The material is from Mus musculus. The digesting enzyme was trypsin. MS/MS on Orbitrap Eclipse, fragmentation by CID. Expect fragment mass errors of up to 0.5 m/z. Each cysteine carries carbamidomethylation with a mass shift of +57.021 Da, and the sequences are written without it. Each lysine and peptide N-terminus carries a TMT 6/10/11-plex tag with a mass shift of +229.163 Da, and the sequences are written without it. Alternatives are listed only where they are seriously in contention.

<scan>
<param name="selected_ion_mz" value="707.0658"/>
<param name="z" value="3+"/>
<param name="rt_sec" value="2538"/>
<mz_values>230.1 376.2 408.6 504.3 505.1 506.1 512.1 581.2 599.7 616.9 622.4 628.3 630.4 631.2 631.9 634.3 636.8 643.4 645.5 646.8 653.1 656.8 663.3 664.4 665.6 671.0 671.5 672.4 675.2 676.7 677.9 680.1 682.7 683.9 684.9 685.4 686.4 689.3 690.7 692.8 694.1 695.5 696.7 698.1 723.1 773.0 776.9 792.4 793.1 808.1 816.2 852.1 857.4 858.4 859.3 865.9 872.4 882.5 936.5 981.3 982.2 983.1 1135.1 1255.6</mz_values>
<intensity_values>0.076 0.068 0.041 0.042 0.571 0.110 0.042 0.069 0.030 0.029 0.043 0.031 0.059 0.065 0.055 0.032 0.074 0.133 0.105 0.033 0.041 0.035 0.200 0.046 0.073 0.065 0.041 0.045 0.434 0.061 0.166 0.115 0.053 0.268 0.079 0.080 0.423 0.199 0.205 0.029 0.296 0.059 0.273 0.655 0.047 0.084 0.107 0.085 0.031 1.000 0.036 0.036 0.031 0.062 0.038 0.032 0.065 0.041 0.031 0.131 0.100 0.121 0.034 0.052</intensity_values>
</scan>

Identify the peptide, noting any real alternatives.
CDPHIGLLHR[Dimethyl]GTEK
Conf.: 90%

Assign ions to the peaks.
y1 = 376.2 | y2 or b2 = 505.1 | y9^2+ = 634.3 | b9^2+ = 636.8 | y4 = 663.3 | y4 isotope = 664.4 | y10^2+ = 690.7 | y12^2+ or b12^2+ = 808.1 | b13^2+ = 872.4